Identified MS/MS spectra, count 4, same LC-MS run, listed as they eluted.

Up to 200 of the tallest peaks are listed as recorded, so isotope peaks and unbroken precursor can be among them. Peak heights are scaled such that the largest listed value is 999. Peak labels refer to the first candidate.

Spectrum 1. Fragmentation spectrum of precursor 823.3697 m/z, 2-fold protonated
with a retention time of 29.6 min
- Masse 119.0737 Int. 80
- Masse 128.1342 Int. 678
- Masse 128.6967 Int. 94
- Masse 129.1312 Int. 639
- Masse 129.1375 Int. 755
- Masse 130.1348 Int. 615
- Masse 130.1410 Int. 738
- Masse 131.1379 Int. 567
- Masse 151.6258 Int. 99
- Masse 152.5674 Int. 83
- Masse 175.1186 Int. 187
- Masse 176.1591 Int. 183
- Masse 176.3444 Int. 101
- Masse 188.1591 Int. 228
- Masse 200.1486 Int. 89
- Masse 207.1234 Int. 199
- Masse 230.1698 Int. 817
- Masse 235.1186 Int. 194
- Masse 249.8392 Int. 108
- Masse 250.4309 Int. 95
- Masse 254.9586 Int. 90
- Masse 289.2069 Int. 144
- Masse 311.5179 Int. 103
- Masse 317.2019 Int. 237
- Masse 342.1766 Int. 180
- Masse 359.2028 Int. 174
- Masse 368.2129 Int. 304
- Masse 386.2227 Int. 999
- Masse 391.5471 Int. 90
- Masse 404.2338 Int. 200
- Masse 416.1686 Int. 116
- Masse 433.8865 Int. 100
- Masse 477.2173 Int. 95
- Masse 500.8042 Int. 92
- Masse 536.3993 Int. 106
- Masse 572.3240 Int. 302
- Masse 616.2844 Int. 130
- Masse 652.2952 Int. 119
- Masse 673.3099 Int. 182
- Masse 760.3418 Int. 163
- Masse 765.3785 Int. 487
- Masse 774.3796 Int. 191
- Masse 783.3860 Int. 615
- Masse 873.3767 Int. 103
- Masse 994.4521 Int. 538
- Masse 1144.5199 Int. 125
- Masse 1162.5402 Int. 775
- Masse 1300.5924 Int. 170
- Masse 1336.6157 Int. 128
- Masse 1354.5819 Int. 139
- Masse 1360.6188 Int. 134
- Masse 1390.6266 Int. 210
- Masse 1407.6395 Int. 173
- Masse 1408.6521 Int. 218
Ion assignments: 128.1342: reporter ion | 129.1312: reporter ion | 129.1375: reporter ion | 130.1348: reporter ion | 130.1410: reporter ion | 131.1379: reporter ion | 175.1186: y1 | 230.1698: intact tag | 289.2069: a1 | 317.2019: b1 | 342.1766: y3-NH3 | 359.2028: y3 | 386.2227: b2-H3PO4 | 616.2844: y5 | 652.2952: b4 | 673.3099: y6 | 760.3418: y7 | 774.3796: precursor-H3PO4^2 | 994.4521: y9 | 1144.5199: y11-H2O | 1162.5402: y11
Match: (tmt)-SS(ph)PAPHSGPC(cam)PSR
ID confidence: very high
Modifications: a TMT 6/10/11-plex tag on the N-terminus, phosphorylation on S2 and carbamidomethylation on C10; Intensity explained: 62%; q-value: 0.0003; Source protein: Proline-rich protein 5 (PRR5, P85299); Position in protein: 309-321; Organism: Homo sapiens

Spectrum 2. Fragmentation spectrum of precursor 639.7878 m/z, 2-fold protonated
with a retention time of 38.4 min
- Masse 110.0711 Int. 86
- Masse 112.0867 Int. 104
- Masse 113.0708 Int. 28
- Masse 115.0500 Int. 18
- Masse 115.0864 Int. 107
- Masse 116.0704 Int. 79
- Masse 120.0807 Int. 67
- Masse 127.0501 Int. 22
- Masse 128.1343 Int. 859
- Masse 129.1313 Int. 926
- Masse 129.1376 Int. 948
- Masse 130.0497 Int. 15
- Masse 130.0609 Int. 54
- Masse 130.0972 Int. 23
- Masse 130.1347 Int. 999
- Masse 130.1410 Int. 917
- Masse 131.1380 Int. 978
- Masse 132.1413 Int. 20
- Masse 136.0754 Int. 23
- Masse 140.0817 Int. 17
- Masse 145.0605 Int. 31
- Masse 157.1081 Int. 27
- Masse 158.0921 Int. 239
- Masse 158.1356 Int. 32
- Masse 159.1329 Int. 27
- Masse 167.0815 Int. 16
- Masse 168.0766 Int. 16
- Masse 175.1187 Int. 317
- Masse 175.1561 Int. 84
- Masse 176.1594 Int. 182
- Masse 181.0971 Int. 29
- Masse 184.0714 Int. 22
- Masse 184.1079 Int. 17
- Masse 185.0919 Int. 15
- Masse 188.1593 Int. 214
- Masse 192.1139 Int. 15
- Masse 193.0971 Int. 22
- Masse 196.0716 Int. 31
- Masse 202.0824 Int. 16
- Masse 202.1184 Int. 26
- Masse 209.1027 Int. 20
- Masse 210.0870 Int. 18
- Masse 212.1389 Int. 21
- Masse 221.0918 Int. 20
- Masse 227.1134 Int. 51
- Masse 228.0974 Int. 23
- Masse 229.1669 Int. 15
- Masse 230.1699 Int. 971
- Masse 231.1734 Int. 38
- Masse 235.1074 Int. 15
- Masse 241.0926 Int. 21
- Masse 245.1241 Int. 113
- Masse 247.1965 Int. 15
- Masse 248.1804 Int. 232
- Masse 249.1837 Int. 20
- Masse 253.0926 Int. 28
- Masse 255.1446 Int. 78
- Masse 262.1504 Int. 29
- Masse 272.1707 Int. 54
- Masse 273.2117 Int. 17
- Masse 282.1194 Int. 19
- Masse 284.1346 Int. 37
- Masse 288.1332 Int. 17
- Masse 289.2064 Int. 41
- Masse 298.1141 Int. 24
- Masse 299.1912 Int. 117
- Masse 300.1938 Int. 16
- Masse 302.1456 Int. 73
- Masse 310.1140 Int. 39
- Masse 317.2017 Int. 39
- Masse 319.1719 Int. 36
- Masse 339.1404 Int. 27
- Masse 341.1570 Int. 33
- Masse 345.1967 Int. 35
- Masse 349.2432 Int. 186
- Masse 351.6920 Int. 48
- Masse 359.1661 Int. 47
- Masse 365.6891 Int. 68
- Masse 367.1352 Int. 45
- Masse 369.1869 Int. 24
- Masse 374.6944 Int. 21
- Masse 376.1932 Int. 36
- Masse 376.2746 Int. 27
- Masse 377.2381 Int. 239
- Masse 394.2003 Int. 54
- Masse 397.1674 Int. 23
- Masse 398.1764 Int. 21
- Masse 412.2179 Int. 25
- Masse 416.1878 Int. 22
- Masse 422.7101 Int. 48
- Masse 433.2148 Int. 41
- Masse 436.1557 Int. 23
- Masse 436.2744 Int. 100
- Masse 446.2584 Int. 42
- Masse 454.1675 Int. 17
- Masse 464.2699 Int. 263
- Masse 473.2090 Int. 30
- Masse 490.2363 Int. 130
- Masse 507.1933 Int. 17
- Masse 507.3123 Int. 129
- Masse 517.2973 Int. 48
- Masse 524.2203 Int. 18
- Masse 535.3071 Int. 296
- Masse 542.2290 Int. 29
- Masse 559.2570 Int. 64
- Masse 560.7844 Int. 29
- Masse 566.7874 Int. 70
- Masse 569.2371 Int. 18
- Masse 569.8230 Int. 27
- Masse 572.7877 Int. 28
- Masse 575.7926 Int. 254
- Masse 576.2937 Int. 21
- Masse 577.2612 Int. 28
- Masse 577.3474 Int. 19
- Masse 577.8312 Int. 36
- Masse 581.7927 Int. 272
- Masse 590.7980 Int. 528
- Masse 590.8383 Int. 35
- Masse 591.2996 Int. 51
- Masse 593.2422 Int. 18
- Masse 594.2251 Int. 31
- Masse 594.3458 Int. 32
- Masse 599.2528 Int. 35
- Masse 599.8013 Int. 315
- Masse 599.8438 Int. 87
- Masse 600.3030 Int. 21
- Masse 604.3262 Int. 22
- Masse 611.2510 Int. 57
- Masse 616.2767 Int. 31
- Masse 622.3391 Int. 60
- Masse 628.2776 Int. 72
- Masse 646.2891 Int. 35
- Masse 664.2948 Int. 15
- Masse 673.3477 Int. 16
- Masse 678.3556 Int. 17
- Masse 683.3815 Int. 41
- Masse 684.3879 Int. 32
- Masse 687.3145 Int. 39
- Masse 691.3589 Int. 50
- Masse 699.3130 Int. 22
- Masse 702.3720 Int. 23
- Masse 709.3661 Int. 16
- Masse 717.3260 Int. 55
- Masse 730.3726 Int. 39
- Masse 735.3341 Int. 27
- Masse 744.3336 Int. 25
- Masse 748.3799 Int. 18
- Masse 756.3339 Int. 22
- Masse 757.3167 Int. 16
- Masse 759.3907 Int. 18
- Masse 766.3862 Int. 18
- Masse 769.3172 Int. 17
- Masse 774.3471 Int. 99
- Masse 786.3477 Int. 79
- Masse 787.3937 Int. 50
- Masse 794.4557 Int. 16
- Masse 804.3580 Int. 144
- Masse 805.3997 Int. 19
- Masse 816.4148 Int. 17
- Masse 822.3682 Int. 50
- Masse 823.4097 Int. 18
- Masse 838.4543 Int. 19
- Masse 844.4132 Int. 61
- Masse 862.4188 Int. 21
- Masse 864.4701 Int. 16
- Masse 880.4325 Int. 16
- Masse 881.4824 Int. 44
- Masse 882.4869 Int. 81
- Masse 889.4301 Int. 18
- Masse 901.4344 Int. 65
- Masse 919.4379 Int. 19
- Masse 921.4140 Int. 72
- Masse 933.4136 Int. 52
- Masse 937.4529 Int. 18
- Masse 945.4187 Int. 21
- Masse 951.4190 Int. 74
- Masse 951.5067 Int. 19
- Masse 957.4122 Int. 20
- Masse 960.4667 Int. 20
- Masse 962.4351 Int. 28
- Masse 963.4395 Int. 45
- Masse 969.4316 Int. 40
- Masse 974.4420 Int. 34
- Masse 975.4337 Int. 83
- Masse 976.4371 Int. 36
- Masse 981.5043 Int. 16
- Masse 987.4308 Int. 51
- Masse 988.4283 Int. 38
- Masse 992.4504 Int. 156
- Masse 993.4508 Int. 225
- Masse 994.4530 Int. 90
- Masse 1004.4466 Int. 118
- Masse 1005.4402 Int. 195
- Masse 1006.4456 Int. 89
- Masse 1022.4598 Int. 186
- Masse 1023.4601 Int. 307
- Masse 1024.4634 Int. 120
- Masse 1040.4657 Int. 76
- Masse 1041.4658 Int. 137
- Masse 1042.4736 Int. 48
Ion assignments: 112.0867: Imm-R-NH3 | 120.0807: Imm-F | 128.1343: reporter ion | 129.1313: reporter ion | 129.1376: reporter ion | 130.1347: reporter ion | 130.1410: reporter ion | 131.1380: reporter ion | 132.1413: reporter ion 13C | 157.1081: y1-H2O | 158.0921: y1-NH3 | 175.1187: y1 | 184.0714: int. GGS-H2O | 202.0824: int. GGS | 230.1699: intact tag | 231.1734: intact tag 13C | 245.1241: y2-NH3 | 262.1504: y2 | 302.1456: y3-NH3 | 319.1719: y3 | 349.2432: a1 | 359.1661: y4-NH3 | 376.1932: y4 | 377.2381: b1 | 416.1878: y5-NH3 | 433.2148: y5 | 436.2744: a2 | 446.2584: b2-H2O | 464.2699: b2 | 473.2090: y6-NH3 | 490.2363: y6 | 507.3123: a3 | 517.2973: b3-H2O | 535.3071: b3 | 559.2570: y7-H3PO4 | 590.7980: precursor-H3PO4^2 | 591.2996: precursor-H3PO4^2 13C | 594.3458: a4 | 604.3262: b4-H2O | 622.3391: b4 | 646.2891: y8-H3PO4 | 691.3589: b5-H3PO4 | 717.3260: y9-H3PO4 | 748.3799: b6-H3PO4 | 804.3580: y10-H3PO4 | 805.3997: b7-H3PO4 | 862.4188: b8-H3PO4 | 919.4379: b9-H3PO4
Match: (tmt)-FSASS(ph)GGGGSR
ID confidence: very high
Modifications: a TMT 6/10/11-plex tag on the N-terminus and phosphorylation on S5; Intensity explained: 57%; Source protein: Eukaryotic translation initiation factor 4 gamma 2 (EIF4G2, P78344); Position in protein: 13-23; Organism: Homo sapiens

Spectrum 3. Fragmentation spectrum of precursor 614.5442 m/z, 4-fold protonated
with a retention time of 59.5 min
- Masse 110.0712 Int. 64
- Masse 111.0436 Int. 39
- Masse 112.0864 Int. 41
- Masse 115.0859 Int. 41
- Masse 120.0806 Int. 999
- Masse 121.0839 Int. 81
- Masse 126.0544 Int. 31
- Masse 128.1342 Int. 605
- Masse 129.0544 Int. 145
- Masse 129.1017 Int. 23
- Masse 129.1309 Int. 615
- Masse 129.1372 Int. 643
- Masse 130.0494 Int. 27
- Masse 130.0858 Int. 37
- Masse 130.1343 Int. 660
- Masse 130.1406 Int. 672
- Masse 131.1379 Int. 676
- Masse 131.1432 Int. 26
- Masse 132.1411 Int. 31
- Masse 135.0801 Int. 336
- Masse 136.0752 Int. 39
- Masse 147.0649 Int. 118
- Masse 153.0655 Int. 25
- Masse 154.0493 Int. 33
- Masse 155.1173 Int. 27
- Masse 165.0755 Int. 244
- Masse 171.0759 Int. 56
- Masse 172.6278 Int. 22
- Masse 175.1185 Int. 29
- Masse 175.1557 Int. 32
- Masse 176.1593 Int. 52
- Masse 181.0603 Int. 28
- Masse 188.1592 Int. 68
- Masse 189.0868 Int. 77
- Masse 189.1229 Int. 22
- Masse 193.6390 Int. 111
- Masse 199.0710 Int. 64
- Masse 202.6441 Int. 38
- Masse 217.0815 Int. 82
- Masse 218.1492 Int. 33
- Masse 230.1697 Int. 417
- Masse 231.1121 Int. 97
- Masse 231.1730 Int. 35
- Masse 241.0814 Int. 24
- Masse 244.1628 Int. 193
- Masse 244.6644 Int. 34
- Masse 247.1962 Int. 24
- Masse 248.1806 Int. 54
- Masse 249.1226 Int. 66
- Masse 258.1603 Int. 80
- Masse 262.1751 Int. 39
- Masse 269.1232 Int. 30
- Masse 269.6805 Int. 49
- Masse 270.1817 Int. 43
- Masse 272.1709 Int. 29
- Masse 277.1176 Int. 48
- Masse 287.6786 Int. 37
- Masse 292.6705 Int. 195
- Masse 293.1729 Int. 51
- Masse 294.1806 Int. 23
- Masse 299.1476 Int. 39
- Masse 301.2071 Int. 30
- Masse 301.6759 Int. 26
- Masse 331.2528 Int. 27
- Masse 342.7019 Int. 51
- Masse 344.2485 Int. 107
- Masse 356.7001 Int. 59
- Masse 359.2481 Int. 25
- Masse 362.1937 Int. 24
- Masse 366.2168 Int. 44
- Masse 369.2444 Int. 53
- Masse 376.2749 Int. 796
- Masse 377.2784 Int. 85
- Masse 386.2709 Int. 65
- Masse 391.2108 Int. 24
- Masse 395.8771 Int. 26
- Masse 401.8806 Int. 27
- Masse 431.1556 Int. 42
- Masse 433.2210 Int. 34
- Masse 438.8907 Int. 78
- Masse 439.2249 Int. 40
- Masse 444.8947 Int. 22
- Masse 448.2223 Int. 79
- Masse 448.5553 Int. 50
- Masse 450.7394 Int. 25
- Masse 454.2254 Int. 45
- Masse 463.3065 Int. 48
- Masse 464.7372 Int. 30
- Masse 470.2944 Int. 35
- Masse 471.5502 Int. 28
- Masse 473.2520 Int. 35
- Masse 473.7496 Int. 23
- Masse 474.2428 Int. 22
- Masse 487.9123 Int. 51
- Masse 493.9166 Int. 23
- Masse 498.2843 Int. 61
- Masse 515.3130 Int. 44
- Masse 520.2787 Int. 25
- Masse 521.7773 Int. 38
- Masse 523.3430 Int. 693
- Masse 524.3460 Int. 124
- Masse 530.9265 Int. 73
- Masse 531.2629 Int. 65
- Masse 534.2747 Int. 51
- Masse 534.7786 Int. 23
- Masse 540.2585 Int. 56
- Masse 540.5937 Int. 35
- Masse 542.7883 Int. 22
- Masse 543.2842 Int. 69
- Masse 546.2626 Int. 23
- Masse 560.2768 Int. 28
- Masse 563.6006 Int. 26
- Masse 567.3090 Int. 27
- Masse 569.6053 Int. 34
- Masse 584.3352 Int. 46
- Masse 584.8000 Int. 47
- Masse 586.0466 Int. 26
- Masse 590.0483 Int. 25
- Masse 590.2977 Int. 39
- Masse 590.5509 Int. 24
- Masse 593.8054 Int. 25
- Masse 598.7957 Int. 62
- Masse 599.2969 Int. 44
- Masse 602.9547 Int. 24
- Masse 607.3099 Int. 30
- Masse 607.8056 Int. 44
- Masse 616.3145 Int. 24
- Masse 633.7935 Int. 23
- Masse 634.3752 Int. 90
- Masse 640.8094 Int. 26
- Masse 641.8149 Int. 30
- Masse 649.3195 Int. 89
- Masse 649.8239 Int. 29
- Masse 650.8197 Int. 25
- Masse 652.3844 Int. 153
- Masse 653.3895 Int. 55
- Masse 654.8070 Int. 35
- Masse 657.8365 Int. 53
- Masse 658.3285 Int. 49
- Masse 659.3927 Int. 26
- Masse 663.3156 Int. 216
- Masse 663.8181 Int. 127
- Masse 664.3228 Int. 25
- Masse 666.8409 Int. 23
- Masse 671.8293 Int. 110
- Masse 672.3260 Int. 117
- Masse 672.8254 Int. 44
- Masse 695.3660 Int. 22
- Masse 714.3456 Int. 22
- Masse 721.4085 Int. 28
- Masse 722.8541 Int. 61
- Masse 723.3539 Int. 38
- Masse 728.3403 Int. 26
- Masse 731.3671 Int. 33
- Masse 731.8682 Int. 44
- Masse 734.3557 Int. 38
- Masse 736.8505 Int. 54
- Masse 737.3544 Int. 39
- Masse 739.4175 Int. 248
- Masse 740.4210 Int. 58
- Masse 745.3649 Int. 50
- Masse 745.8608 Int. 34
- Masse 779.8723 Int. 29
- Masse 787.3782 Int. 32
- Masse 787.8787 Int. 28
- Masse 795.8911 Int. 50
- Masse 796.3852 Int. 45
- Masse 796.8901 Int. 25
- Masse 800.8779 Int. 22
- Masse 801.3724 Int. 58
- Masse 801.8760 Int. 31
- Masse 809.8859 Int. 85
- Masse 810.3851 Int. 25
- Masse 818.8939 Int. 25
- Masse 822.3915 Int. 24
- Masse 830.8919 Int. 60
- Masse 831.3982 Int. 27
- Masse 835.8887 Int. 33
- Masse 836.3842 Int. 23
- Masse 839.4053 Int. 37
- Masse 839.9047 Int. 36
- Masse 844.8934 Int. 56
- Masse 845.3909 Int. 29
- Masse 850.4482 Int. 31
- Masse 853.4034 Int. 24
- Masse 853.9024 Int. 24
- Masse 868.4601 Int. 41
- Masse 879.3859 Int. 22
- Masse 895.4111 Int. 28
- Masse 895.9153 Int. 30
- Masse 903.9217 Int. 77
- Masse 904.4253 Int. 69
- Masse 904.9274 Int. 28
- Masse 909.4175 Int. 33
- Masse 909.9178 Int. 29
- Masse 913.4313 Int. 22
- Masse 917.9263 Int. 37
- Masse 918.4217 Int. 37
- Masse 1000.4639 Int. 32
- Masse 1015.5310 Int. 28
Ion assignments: 112.0864: Imm-R-NH3 | 120.0806: Imm-F | 121.0839: Imm-F 13C | 128.1342: reporter ion | 129.1309: reporter ion | 129.1372: reporter ion | 130.1343: reporter ion | 130.1406: reporter ion | 131.1379: reporter ion | 131.1432: reporter ion | 132.1411: reporter ion 13C | 189.0868: int. SE-CO | 193.6390: b1^2 | 199.0710: int. SE-H2O | 217.0815: int. SE | 230.1697: intact tag | 231.1730: intact tag 13C | 249.1226: int. EF-CO | 258.1603: b2^2 | 262.1751: y2^2 | 277.1176: int. EF | 292.6705: b3-H3PO4^2 | 293.1729: b3-H3PO4^2 13C | 356.7001: b4-H3PO4^2 | 359.2481: y1-NH3 | 376.2749: y1 | 377.2784: y1 13C | 386.2709: b1 | 464.7372: b6-H3PO4^2 | 498.2843: b2-NH3 | 515.3130: b2 | 523.3430: y2 | 524.3460: y2 13C | 542.7883: b7-H3PO4^2 | 584.3352: b3-H3PO4 | 590.0483: precursor-H3PO4^4 | 590.2977: precursor-H3PO4^4 13C | 590.5509: precursor-H3PO4^4 13C2 | 607.3099: b8-H3PO4^2 | 634.3752: y3-H2O | 652.3844: y3 | 653.3895: y3 13C | 671.8293: b9-H3PO4^2 | 672.3260: b9-H3PO4^2 13C | 672.8254: b9-H3PO4^2 13C2 | 721.4085: y4-H2O | 739.4175: y4 | 740.4210: y4 13C | 745.3649: b10-H3PO4^2 | 745.8608: b10-H3PO4^2 13C | 809.8859: b11-H3PO4^2 | 810.3851: b11-H3PO4^2 13C | 850.4482: y5-H2O | 853.4034: b12-H3PO4^2 | 853.9024: b12-H3PO4^2 13C | 868.4601: y5 | 879.3859: b5-H2O | 917.9263: b13-H3PO4^2 | 918.4217: b13-H3PO4^2 13C | 1015.5310: y6
Match: (tmt)-RES(ph)QSEREEFESEFK(tmt)
ID confidence: very high
Modifications: a TMT 6/10/11-plex tag on the N-terminus, phosphorylation on S3 and a TMT 6/10/11-plex tag on K15; Intensity explained: 60%; Source protein: Serine/threonine-protein kinase MRCK alpha (CDC42BPA, Q5VT25); Position in protein: 748-762; Organism: Homo sapiens

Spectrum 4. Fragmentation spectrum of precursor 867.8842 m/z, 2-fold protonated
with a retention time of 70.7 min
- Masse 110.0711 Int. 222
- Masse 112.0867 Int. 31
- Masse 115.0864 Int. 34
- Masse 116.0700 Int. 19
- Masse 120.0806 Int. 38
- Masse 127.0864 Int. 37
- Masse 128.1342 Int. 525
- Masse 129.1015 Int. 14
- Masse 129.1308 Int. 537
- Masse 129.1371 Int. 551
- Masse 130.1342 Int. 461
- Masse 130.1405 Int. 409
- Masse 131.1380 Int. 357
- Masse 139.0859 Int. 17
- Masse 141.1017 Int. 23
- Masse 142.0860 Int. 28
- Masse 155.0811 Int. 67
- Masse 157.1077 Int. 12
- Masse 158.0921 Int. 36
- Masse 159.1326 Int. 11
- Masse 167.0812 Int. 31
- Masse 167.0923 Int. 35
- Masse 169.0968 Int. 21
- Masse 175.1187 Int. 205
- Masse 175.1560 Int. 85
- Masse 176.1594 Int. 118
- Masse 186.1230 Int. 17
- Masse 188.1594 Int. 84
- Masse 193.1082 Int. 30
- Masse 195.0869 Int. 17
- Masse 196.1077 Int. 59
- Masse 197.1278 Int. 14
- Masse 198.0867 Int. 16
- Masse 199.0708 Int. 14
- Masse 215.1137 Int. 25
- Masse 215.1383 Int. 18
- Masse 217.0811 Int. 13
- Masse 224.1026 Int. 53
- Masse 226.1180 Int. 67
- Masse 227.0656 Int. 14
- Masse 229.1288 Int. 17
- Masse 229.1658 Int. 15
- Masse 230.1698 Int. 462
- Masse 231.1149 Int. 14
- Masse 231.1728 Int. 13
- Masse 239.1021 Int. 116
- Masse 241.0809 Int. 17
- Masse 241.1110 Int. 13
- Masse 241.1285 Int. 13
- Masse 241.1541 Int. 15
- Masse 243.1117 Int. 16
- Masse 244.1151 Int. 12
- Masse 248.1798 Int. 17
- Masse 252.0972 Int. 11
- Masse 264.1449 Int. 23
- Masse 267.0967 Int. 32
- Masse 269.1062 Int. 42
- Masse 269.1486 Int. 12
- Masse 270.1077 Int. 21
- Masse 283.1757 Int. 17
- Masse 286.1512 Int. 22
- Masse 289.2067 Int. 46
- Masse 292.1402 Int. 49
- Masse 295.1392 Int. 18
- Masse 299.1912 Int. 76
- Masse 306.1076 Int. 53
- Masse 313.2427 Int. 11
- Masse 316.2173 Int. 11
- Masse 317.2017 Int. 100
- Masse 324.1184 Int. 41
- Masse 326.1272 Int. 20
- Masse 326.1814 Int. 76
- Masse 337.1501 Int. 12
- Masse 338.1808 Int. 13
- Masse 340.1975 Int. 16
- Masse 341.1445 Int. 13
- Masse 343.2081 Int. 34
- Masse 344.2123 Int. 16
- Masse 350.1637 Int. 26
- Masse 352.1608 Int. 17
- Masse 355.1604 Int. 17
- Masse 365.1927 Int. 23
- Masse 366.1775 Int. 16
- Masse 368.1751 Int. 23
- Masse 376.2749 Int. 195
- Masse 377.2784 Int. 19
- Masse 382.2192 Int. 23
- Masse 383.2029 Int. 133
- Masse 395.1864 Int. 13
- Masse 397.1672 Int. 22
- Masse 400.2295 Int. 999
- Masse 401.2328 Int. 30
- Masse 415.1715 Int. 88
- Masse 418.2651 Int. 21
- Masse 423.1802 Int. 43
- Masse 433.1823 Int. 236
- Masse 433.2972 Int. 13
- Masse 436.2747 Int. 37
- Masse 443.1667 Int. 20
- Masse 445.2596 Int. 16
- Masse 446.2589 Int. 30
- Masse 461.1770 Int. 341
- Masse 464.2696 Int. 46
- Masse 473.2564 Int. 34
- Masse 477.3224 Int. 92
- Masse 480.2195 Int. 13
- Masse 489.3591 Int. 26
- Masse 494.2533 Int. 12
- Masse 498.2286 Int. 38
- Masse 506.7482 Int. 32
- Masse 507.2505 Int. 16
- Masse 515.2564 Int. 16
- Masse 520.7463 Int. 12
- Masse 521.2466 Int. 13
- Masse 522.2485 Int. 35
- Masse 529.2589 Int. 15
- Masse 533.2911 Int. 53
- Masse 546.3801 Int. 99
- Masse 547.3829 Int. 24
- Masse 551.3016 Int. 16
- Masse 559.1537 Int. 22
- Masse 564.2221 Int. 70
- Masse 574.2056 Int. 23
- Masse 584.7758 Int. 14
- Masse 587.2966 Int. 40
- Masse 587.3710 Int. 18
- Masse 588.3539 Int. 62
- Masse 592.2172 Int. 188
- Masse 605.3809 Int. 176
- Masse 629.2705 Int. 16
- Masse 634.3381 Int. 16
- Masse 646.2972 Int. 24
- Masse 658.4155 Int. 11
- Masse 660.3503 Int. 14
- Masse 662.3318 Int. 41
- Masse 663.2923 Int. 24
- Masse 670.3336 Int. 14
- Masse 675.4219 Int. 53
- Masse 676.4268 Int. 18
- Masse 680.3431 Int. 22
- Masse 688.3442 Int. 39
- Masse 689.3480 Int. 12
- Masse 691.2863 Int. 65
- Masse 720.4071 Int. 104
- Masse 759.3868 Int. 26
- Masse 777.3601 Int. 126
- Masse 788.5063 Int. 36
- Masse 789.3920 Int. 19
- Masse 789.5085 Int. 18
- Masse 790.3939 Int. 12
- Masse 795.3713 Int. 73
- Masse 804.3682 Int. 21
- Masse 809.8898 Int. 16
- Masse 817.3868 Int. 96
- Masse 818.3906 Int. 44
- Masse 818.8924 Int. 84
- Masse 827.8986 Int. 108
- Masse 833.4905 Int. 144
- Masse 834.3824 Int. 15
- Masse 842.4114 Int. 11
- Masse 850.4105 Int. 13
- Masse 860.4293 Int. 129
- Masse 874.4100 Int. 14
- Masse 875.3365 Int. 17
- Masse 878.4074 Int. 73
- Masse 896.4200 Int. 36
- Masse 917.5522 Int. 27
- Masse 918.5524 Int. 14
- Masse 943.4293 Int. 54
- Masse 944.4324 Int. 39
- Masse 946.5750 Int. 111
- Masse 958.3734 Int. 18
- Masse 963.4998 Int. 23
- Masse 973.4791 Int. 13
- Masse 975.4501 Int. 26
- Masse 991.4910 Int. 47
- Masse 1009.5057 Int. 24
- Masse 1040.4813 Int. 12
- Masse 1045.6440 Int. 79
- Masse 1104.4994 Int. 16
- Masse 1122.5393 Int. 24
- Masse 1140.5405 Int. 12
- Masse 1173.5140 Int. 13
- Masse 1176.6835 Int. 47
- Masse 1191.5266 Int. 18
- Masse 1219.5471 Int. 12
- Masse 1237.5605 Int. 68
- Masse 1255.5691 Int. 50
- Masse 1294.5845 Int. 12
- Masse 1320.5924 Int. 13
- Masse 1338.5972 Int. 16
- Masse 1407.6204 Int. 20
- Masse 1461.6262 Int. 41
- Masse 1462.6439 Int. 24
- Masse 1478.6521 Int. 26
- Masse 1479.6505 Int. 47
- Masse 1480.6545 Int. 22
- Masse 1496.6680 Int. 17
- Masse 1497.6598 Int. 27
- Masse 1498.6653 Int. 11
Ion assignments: 112.0867: Imm-R-NH3 | 120.0806: Imm-F | 128.1342: reporter ion | 129.1308: reporter ion | 129.1371: reporter ion | 130.1342: reporter ion | 130.1405: reporter ion | 131.1380: reporter ion | 157.1077: y1-H2O | 158.0921: y1-NH3 | 175.1187: y1 | 226.1180: int. GPA | 229.1288: y2-NH3 | 230.1698: intact tag | 231.1728: intact tag 13C | 270.1077: int. DGP | 289.2067: a1 | 317.2017: b1 | 326.1814: y3-NH3 | 341.1445: int. DGPA | 343.2081: y3 | 344.2123: y3 13C | 382.2192: y4-H2O | 383.2029: y4-NH3 | 400.2295: y4 | 401.2328: y4 13C | 436.2747: a2 | 446.2589: b2-H2O | 464.2696: b2 | 498.2286: y5-NH3 | 515.2564: y5 | 533.2911: b3-H3PO4 | 629.2705: y6-NH3 | 646.2972: y6 | 662.3318: b4-H3PO4 | 759.3868: y7 | 777.3601: b5-H3PO4 | 818.8924: precursor-H3PO4^2 | 842.4114: y8-H2O | 860.4293: y8 | 875.3365: b5 | 878.4074: b6-H3PO4 | 958.3734: b6-H2O | 975.4501: y9 | 991.4910: b7-H3PO4 | 1104.4994: y10 | 1122.5393: b8-H3PO4 | 1173.5140: y11-H3PO4 | 1237.5605: b9-H3PO4 | 1294.5845: b10-H3PO4 | 1320.5924: y12-H3PO4
Match: (tmt)-SFS(ph)EDTLMDGPAR
ID confidence: high
Modifications: a TMT 6/10/11-plex tag on the N-terminus and phosphorylation on S3; Intensity explained: 51%; Source protein: SH2 domain-containing protein 3A (SH2D3A, Q9BRG2); Position in protein: 123-135; Organism: Homo sapiens

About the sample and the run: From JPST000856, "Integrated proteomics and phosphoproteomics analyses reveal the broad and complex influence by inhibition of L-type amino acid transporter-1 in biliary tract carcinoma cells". Source organism: Homo sapiens. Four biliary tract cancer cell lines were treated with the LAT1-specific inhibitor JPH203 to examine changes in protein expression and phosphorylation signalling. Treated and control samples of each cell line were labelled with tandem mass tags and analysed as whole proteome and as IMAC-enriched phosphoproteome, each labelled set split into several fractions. Sample conditions: strain: KKU-213; material: biliary tract cancer cells; extract: IMAC phosphopeptide enrichment. The proteins were cleaved with trypsin. Mass spectrometer: Q Exactive.